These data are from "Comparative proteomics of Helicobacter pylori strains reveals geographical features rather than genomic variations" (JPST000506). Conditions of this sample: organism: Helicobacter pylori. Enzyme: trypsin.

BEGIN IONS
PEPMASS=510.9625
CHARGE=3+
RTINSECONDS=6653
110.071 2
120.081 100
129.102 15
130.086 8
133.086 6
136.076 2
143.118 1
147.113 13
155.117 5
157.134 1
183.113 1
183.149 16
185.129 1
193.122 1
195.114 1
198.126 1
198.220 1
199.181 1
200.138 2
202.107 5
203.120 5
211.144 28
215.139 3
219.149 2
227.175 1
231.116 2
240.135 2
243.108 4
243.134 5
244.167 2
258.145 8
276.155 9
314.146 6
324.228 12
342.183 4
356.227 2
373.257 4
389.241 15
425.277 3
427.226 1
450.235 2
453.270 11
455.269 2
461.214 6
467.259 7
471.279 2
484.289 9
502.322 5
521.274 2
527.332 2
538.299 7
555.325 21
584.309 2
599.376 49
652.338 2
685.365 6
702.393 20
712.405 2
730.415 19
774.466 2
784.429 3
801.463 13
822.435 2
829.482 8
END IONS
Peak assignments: 147.113 [y1] | 276.155 [y2] | 389.241 [y3] | 502.322 [y4] | 599.376 [y5] | 730.415 [y6] | 829.482 [y7] | 356.227 [b3] | 484.289 [b4] | 555.325 [b5] | 702.393 [b6] | 801.463 [b7] | 129.102 [y1-18] | 130.086 [y1-17] | 258.145 [y2-18] | 712.405 [y6-18] | 467.259 [b4-17] | 538.299 [b5-17] | 685.365 [b6-17] | 784.429 [b7-17] | 527.332 [a5] | 183.149 [int. PL-28] | 199.181 [int. LL-28] | 203.120 [int. VM-28] | 211.144 [int. PL] | 215.139 [int. LE-28] | 227.175 [int. LL] | 231.116 [int. VM] | 243.108 [int. NQ] | 243.134 [int. LE] | 314.146 [int. NQA] | 324.228 [int. PLL] | 342.183 [int. MPL] | 453.270 [int. PLLE] | 455.269 [int. MPLL] | 461.214 [int. NQAF] | 120.081 [imm(F)]
Proposed sequence: KLNQAFVMPLLEK (very strong, 99%)
Calculated mass: 1529.8640 Da | Explained intensity: 88% | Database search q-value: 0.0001 | Precursor neutral mass: 1529.866 Da | Order taken from the database: K1-N3